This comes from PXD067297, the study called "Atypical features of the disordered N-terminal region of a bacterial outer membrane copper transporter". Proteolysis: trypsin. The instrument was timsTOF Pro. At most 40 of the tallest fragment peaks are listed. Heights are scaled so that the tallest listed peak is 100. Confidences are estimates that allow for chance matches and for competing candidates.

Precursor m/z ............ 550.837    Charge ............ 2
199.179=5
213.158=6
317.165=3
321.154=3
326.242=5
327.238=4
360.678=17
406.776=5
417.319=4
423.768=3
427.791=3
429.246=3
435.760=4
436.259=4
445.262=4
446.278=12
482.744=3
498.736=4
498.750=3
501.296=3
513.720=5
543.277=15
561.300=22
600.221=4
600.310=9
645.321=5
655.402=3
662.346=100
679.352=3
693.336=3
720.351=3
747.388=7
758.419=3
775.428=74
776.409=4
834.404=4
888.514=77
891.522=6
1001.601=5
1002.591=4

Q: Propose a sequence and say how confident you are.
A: VLLLTDIASR
ID confidence: 99%
Other contenders: none

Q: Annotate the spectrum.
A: b2 (213.158), b3 (326.242), y4-NH3 (429.246), y8-H2O^2+ (435.760), y8-H2O^2+ 13C (436.259), y4 (446.278), y9^2+ (501.296), y5 (561.300), y6-NH3 (645.321), b6 (655.402), y6 (662.346), y7-NH3 (758.419), y7 (775.428), y8 (888.514), y9 (1001.601)